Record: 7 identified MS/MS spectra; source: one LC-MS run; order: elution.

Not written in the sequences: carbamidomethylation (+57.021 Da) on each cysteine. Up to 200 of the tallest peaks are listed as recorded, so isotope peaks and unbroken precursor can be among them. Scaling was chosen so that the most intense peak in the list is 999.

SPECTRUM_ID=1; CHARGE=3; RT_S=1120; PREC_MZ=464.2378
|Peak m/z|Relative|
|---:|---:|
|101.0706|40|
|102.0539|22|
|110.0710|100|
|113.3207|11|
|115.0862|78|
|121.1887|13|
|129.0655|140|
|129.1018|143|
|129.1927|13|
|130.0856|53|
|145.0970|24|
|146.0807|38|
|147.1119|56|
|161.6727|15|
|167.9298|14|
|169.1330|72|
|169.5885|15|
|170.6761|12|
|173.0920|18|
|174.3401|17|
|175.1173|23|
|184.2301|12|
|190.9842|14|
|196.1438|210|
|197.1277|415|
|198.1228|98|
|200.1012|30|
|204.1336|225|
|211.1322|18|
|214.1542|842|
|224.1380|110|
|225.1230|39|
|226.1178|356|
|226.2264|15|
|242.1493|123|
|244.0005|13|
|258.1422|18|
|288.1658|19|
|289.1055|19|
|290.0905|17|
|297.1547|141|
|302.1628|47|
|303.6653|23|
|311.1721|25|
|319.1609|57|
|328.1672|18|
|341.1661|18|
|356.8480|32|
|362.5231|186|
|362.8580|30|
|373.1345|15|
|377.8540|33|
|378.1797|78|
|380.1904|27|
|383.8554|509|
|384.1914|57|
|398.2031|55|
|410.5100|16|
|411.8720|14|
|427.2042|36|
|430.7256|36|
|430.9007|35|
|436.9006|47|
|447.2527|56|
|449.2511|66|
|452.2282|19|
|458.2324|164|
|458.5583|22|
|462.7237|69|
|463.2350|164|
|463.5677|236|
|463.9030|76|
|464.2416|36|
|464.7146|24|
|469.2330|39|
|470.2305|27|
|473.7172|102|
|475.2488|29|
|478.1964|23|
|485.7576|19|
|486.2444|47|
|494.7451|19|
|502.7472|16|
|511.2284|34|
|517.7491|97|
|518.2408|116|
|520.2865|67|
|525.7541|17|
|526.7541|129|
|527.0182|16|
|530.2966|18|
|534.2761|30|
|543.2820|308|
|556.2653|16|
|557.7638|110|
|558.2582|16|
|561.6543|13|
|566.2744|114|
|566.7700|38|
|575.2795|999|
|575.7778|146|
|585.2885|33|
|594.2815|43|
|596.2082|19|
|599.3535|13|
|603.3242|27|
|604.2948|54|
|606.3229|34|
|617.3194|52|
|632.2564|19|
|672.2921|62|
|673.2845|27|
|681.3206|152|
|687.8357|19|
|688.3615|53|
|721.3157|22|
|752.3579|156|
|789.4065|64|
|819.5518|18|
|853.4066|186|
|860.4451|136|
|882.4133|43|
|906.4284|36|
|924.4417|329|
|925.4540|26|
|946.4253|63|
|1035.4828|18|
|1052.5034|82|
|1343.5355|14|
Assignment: QIPQATASM[+15.9949]KDGK (prob. 99%)
Formula: C57H99N17O21S | Monoisotopic mass: 1389.6922 Da | Precursor error: -0.5 ppm | Backbone bonds with an ion: 10 of 12
Identified fragments:
101.07	a1
129.10	y1-H2O
130.09	y1-NH3
145.10	internal AT-CO
147.11	y1
173.09	internal AT
198.12	internal PQ-CO
200.10	internal QA
204.13	y2
214.15	a2
224.14	b2-H2O
225.12	b2-NH3
226.12	internal PQ
242.15	b2
297.15	internal PQA
319.16	y3
341.17	y6^2
383.86	y11^3
384.19	y11^3+i
398.20	internal PQAT
427.20	y8^2
447.25	y4
449.25	b4-H2O
458.23	precursor-H2O^3
458.56	precursor-NH3^3
478.20	internal SM[+15.9949]KD
517.75	y10-H2O^2
518.24	y10-NH3^2
520.29	b5-H2O
526.75	y10^2
543.28	y11-CH4SO^2
566.27	y11-H2O^2
575.28	y11^2
575.78	y11^2+i
585.29	b11-H2O^2
617.32	y6-CH4SO
681.32	y6
688.36	y7-CH4SO
752.36	y7
789.41	y8-CH4SO
853.41	y8
860.45	y9-CH4SO
906.43	y9-H2O
924.44	y9
1035.48	y10-NH3
1052.50	y10

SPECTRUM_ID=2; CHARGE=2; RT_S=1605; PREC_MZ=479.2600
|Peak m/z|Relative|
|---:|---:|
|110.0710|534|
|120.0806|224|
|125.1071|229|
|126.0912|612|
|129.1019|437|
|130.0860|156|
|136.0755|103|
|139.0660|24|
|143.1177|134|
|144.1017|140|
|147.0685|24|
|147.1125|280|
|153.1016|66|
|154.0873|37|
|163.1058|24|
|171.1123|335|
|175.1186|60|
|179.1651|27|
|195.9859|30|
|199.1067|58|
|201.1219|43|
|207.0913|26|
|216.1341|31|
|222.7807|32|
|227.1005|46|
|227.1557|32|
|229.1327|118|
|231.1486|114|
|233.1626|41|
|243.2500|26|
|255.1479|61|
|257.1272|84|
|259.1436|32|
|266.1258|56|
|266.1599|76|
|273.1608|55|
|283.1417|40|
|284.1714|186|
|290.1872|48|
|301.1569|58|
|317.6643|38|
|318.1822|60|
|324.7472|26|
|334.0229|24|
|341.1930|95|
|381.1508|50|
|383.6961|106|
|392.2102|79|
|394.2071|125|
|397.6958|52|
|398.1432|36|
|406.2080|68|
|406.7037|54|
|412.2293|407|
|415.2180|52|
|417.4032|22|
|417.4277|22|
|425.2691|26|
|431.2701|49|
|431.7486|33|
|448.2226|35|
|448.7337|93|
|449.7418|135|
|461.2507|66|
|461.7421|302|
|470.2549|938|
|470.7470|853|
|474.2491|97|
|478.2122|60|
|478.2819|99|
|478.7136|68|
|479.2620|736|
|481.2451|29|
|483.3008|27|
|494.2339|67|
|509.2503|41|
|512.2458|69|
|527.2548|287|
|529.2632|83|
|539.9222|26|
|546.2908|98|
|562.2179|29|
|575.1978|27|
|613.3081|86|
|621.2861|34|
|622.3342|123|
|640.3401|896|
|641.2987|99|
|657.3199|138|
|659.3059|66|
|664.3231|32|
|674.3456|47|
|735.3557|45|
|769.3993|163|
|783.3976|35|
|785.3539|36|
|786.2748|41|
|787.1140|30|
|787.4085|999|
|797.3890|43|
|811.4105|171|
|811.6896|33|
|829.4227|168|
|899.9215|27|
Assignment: [+42.0106]-KFLDAGHK (prob. 99%)
Formula: C44H68N12O12 | Monoisotopic mass: 956.5080 Da | Precursor error: -2.6 ppm | Backbone bonds with an ion: 7 of 7
Identified fragments:
110.07	imm. H
120.08	imm. F
129.10	y1-H2O
130.09	y1-NH3
143.12	a1
147.11	y1
171.11	b1
266.13	internal AGH
266.16	y2-H2O
284.17	y2
290.19	a2
301.16	b2-NH3
318.18	b2
341.19	y3
381.15	internal DAGH
394.21	y7^2
397.70	b7-NH3^2
406.21	b7^2
412.23	y4
470.25	precursor-H2O^2
470.75	precursor-NH3^2
479.26	precursor^2
509.25	y5-H2O
527.25	y5
529.26	b4-NH3
546.29	b4
622.33	y6-H2O
640.34	y6
657.32	b6-NH3
674.35	b6
769.40	y7-H2O
787.41	y7
811.41	b7

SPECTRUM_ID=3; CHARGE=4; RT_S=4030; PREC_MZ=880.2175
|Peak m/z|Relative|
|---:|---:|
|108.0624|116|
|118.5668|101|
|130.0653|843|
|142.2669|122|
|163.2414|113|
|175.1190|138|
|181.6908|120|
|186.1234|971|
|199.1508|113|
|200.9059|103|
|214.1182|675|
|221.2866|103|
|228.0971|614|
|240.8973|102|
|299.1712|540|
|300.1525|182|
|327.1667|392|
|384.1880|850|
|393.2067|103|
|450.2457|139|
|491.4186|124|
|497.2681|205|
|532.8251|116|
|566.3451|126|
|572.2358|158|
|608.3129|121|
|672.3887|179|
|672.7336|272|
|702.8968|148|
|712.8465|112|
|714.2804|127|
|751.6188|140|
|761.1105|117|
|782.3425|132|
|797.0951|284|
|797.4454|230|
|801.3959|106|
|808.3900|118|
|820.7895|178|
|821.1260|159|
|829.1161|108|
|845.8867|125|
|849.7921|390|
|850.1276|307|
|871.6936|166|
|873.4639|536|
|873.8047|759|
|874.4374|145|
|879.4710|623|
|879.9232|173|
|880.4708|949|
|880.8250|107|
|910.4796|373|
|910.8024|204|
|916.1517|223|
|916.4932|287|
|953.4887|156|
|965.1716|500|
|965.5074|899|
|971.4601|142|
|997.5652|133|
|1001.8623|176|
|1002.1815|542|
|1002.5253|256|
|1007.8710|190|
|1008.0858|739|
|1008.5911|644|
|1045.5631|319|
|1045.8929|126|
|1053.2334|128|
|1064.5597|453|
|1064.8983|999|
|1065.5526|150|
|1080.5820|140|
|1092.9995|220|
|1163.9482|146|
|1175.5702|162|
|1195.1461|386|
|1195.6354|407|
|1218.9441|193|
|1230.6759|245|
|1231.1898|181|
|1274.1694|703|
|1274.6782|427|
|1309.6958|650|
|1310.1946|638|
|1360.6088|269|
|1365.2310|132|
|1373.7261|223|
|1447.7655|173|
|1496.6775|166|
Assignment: [+42.0106]-ANVGLQFQASAGDSDPQSRPLLLLGQLHHLHR (prob. 90%)
Formula: C154H245N49O46 | Monoisotopic mass: 3516.8338 Da | Precursor error: +2.0 ppm | Backbone bonds with an ion: 12 of 31
Identified fragments:
175.12	y1
186.12	internal NV-CO
214.12	internal NV
228.10	b2
299.17	a3
327.17	b3
384.19	b4
497.27	b5
608.31	b6-NH3
672.39	y17^3
797.10	y21^3
820.79	y22^3
821.13	y22^3+i
849.79	y23^3
850.13	y23^3+i
873.46	y24^3
873.80	y24^3+i
916.15	y25^3
916.49	y25^3+i
953.49	b9-H2O
965.17	y26^3
965.51	y26^3+i
1007.87	y27^3
1008.09	y17^2
1008.59	y17^2+i
1045.56	y28^3
1045.89	y28^3+i
1064.56	y29^3
1064.90	y29^3+i
1195.15	y21^2
1230.68	y22^2
1274.17	y23^2
1274.68	y23^2+i
1309.70	y24^2
1310.19	y24^2+i
1365.23	y25-NH3^2
1373.73	y25^2

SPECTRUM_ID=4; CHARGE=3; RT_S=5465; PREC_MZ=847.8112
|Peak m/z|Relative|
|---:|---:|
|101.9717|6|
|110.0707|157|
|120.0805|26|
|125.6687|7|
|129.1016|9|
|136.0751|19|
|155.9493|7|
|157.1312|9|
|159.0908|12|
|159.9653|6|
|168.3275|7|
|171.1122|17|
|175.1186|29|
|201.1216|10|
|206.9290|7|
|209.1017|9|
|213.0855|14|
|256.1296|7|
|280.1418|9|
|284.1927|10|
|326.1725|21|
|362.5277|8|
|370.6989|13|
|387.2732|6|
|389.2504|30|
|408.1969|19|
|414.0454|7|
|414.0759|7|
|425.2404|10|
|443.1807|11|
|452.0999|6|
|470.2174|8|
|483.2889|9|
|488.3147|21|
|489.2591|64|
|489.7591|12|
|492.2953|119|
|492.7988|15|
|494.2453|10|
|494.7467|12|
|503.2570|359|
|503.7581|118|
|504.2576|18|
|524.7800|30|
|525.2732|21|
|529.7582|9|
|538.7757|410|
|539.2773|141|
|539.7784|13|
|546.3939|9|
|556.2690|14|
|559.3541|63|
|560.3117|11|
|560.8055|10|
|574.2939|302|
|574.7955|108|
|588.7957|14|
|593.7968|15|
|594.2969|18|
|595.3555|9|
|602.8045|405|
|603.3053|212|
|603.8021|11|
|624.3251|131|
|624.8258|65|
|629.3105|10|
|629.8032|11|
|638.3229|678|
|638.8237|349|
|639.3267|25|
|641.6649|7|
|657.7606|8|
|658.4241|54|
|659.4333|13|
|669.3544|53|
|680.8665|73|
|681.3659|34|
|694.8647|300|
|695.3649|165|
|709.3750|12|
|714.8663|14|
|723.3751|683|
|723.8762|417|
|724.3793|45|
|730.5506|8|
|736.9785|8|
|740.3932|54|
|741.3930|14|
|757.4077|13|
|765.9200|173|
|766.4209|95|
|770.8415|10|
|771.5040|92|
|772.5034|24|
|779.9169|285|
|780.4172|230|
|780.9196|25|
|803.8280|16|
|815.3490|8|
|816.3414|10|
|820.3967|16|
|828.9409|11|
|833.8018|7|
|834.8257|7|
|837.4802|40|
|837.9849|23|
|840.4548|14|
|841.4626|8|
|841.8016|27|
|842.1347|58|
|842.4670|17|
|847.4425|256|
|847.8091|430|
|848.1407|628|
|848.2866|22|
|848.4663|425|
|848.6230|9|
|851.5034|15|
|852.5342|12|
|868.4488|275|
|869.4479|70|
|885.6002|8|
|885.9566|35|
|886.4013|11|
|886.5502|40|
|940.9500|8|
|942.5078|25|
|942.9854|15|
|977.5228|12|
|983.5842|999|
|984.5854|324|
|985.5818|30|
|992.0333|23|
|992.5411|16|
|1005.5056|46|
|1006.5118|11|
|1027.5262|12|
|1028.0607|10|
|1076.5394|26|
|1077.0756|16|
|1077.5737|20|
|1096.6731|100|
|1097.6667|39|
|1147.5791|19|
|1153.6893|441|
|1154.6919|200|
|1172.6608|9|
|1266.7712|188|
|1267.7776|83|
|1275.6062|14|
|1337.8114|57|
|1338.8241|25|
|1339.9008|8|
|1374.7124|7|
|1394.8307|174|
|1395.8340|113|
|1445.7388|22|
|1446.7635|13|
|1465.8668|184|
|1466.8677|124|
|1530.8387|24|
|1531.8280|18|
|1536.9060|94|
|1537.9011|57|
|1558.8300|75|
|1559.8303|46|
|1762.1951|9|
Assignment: [+42.0106]-RDELLAQHAAGALGLPDLVAVLTR (prob. 99%)
Formula: C112H189N33O34 | Monoisotopic mass: 2540.4075 Da | Precursor error: +1.7 ppm | Backbone bonds with an ion: 18 of 23
Identified fragments:
110.07	imm. H
171.11	internal LG
175.12	y1
209.10	internal HA
213.09	internal PD
280.14	internal HAA
326.17	b5-H2O^2
370.70	b6^2
389.25	y3
408.20	internal AQHA
425.24	internal PDLV
483.29	y9-H2O^2
488.31	y4
492.30	y9^2
492.80	y9^2+i
494.75	b8-NH3^2
503.26	b8^2
503.76	b8^2+i
504.26	b8^2+2i
538.78	b9^2
539.28	b9^2+i
539.78	b9^2+2i
556.27	b4
559.35	y5
574.29	b10^2
574.80	b10^2+i
593.80	b11-H2O^2
594.30	b11-NH3^2
602.80	b11^2
603.31	b11^2+i
603.80	b11^2+2i
629.80	b12-NH3^2
638.32	b12^2
638.82	b12^2+i
639.33	b12^2+2i
658.42	y6
659.43	y6+i
669.35	b5
694.86	b13^2
695.36	b13^2+i
714.87	b14-NH3^2
723.38	b14^2
723.88	b14^2+i
724.38	b14^2+2i
740.39	b6
741.39	b6+i
771.50	y7
772.50	y7+i
779.92	b15^2
780.42	b15^2+i
780.92	b15^2+2i
837.48	y17^2
837.98	y17^2+i
840.45	a7
841.46	a7+i
841.80	precursor-H2O^3
842.13	precursor-NH3^3
842.47	precursor-NH3^3+i
847.81	precursor^3
848.14	precursor^3+i
868.45	b7
869.45	b7+i
885.96	b17^2
983.58	y9
984.59	y9+i
985.58	y9+2i
992.03	b19^2
992.54	b19^2+i
1005.51	b8
1006.51	b8+i
1076.54	b9
1077.08	b21^2
1077.57	b21^2+i
1096.67	y10
1097.67	y10+i
1147.58	b10
1153.69	y11
1154.69	y11+i
1266.77	y12
1267.78	y12+i
1337.81	y13
1338.82	y13+i
1394.83	y14
1395.83	y14+i
1445.74	b14
1465.87	y15
1466.87	y15+i
1530.84	a15
1536.91	y16
1537.90	y16+i
1558.83	b15
1559.83	b15+i

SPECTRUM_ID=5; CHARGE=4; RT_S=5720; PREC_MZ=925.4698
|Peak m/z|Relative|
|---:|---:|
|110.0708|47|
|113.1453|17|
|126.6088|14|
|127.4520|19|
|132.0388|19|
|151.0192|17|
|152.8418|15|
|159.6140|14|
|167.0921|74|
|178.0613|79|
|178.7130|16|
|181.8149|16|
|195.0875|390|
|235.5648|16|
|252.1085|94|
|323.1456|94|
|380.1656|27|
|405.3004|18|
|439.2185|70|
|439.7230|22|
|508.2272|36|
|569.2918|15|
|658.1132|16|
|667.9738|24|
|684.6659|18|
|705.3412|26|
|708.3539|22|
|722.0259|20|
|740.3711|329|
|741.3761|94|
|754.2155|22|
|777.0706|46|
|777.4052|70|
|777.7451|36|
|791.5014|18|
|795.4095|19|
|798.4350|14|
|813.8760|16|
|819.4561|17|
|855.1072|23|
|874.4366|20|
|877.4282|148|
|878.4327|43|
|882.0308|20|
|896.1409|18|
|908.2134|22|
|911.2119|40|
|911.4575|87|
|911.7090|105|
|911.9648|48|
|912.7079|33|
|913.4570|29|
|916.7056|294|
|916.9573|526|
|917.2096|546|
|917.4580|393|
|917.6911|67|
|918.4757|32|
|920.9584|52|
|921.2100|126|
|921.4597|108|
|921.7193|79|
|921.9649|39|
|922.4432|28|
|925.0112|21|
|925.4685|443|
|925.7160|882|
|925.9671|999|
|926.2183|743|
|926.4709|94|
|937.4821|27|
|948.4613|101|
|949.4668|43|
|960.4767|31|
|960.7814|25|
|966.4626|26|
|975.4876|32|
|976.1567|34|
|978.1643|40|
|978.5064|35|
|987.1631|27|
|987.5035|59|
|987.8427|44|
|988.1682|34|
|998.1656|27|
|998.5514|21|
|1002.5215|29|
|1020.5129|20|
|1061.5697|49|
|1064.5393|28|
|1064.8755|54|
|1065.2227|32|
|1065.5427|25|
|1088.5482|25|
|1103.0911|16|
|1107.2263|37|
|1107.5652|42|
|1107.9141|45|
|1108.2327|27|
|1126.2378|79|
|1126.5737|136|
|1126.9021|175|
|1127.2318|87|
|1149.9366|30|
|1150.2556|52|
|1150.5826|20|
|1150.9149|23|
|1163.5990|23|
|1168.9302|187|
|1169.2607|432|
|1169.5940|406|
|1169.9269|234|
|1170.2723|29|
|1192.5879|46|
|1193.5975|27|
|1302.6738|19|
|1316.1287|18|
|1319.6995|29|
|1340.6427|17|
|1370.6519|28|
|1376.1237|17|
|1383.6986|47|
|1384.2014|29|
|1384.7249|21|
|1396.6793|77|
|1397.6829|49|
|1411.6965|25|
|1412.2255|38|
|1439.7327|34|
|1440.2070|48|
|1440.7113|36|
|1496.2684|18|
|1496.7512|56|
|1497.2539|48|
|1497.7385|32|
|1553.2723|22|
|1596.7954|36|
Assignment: GHGAGGASILTFWDARLYKMAVGFMLAHPYGFTR (prob. 90%)
Formula: C172H252N46O42S2 | Monoisotopic mass: 3697.8439 Da | Precursor error: +1.7 ppm | Backbone bonds with an ion: 16 of 33
Identified fragments:
110.07	imm. H
167.09	a2
195.09	b2
252.11	b3
323.15	b4
380.17	b5
439.22	y7^2
439.72	y7^2+i
508.23	b7
708.35	b9
740.37	y6
741.38	y6+i
777.07	y20^3
777.41	y20^3+i
777.75	y20^3+2i
877.43	y7
878.43	y7+i
911.21	y33^4
911.46	y33^4+i
911.71	y33^4+2i
911.96	y33^4+3i
913.46	y16^2
920.96	precursor-H2O^4
921.21	precursor-NH3^4
921.46	precursor-NH3^4+i
925.47	precursor^4
925.72	precursor^4+i
925.97	precursor^4+2i
926.22	precursor^4+3i
937.48	b18^2
948.46	y8
949.47	y8+i
987.16	b28^3
987.50	b28^3+i
987.84	b28^3+2i
1061.57	y9
1064.54	y27^3
1064.88	y27^3+i
1107.23	y29^3
1107.57	y29^3+i
1126.24	y30^3
1126.57	y30^3+i
1126.90	y30^3+2i
1127.23	y30^3+3i
1149.94	y31^3
1168.93	y32^3
1169.26	y32^3+i
1169.59	y32^3+2i
1169.93	y32^3+3i
1192.59	y10
1193.60	y10+i
1370.65	b14
1396.68	y12
1397.68	y12+i
1411.70	b27^2
1439.73	y24^2
1496.27	y25^2

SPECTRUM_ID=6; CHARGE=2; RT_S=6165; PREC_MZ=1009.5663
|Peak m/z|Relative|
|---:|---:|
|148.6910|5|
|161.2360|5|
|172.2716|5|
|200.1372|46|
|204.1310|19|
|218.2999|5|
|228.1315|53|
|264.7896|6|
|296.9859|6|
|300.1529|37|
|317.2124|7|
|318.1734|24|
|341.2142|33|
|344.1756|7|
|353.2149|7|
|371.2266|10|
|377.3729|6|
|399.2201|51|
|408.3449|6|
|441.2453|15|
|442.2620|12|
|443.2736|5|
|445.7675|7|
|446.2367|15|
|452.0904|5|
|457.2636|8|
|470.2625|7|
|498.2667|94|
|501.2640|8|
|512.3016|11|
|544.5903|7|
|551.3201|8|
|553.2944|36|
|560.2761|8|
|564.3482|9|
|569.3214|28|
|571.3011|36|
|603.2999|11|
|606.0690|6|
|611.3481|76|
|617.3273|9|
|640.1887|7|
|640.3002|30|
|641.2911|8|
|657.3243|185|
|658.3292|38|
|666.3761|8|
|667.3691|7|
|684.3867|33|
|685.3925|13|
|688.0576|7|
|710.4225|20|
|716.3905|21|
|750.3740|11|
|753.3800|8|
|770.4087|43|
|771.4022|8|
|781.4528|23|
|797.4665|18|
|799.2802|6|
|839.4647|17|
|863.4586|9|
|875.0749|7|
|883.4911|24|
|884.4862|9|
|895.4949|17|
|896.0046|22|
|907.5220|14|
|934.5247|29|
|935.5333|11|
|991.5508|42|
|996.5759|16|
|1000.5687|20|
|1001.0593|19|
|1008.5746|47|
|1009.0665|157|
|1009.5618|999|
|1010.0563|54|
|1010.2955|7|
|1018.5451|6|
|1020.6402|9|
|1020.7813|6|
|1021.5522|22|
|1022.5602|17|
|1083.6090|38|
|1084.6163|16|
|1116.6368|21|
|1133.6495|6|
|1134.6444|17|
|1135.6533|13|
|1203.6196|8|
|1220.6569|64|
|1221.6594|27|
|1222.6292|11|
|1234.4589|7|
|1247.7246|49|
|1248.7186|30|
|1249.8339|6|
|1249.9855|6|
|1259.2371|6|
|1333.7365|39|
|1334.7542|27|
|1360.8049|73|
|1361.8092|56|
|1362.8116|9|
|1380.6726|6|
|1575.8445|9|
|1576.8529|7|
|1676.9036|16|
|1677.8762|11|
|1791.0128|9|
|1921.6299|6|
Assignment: NIITEIIHSILLPNQNGK at M+1 (prob. 90%)
Formula: C90H153N25O27 | Monoisotopic mass: 2016.1368 Da | Backbone bonds with an ion: 15 of 17
Identified fragments:
200.14	a2
204.13	y2
228.13	b2
318.17	y3
341.21	b3
344.18	internal ITE
442.26	b4
446.24	y4
457.26	internal IITE
553.29	b5-H2O
560.28	y5
571.30	b5
640.30	y6-NH3
657.32	y6
658.33	y6+i
666.38	b6-H2O
667.37	b6-NH3
684.39	b6
685.39	b6+i
753.38	y7-NH3
770.41	y7
797.47	b7
883.49	y8
895.49	y16^2
896.00	y16^2+i
934.52	b8
935.53	b8+i
996.58	y9
1009.07	precursor^2
1009.56	precursor^2+i
1010.06	precursor^2+2i
1021.55	b9
1022.56	b9+i
1083.61	y10
1084.62	y10+i
1116.64	b10-H2O
1134.64	b10
1135.65	b10+i
1203.62	y11-NH3
1220.66	y11
1221.66	y11+i
1247.72	b11
1248.72	b11+i
1333.74	y12
1360.80	b12
1361.81	b12+i
1362.81	b12+2i
1676.90	y15

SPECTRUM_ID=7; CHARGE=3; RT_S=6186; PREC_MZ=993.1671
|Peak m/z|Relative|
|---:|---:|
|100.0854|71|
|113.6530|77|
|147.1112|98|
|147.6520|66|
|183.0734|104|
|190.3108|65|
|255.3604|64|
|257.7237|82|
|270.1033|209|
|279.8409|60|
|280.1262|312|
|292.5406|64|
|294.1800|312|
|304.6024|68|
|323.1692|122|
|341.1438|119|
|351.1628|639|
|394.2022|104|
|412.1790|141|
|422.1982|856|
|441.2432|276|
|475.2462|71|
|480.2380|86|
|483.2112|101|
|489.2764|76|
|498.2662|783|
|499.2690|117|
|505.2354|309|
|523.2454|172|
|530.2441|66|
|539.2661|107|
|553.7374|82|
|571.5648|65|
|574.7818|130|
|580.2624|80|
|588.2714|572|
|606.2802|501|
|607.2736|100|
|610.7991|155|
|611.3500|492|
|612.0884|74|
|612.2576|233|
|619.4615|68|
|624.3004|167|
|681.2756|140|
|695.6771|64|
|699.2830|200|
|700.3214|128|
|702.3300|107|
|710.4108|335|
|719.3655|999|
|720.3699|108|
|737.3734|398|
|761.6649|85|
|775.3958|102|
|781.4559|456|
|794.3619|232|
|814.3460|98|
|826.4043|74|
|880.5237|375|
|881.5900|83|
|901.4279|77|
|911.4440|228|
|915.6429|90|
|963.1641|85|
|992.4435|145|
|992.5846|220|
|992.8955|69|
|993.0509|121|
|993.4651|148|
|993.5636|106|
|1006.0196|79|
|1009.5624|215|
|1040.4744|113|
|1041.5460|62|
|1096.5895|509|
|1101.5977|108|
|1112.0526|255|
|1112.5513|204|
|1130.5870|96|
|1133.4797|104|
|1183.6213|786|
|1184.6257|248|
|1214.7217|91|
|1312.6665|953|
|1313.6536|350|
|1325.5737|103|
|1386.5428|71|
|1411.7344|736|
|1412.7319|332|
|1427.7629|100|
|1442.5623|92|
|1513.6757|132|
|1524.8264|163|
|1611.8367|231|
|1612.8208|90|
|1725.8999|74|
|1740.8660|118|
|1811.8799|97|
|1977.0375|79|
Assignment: [+42.0106]-TGPAATTLPDGAAAESLVESSEVAVIGFFK (prob. 90%)
Formula: C133H209N31O46 | Monoisotopic mass: 2976.4968 Da | Precursor error: -5.8 ppm | Backbone bonds with an ion: 18 of 29
Identified fragments:
147.11	y1
183.07	b2-H2O
280.13	b3-H2O
294.18	y2
341.14	internal PDGA
351.16	b4-H2O
412.18	internal PDGAA
422.20	b5-H2O
441.24	y3
498.27	y4
499.27	y4+i
523.25	b6-H2O
611.35	y5
624.30	b7-H2O
710.41	y6
737.37	b8-H2O
781.46	y7
880.52	y8
1006.02	y20^2
1009.56	y9
1096.59	y10
1112.05	y22^2
1112.55	y22^2+i
1183.62	y11
1184.63	y11+i
1312.67	y12
1411.73	y13
1412.73	y13+i
1524.83	y14
1611.84	y15
1740.87	y16

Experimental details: The sample is from Homo sapiens. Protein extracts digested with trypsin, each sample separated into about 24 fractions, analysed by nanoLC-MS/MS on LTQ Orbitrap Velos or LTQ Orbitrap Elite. Digest: trypsin. Peptide fragmentation: HCD.